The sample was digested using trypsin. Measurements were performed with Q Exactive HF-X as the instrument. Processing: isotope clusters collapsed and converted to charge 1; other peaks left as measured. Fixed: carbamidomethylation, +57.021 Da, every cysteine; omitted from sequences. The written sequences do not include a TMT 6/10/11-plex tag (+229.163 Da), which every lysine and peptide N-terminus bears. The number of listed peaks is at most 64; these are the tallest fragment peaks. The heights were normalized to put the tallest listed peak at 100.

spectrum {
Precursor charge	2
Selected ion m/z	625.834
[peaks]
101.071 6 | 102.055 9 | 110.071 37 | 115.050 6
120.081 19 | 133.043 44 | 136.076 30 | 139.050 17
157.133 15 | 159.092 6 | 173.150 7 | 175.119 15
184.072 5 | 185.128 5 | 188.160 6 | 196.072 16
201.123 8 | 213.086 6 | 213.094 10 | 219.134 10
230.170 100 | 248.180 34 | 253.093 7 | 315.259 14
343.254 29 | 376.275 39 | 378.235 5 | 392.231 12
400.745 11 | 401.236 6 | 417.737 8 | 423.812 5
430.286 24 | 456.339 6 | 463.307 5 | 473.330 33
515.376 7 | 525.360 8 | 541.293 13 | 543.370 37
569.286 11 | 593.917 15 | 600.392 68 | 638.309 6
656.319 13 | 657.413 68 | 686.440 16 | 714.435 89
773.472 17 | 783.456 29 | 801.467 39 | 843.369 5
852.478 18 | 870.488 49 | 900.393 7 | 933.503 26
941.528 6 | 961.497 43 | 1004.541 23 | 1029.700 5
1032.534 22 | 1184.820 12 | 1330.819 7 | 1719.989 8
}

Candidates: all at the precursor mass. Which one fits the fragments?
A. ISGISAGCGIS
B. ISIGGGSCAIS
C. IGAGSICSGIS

Answer: B
Matched b and y ions by option: 5 for A, 10 for B and 3 for C.

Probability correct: 99%
Fragment matches: imm. C(cam) (133.043), y2-H2O (201.123), y2 (219.134), intact tag (230.170), a1 (315.259), b1 (343.254), b2 (430.286), a3 (515.376), b3-H2O (525.360), b3 (543.370), b4 (600.392), b5 (657.413), a6 (686.440), b6 (714.435), a7 (773.472), b7-H2O (783.456), b7 (801.467), a8 (933.503), b8 (961.497), a9 (1004.541), b9 (1032.534)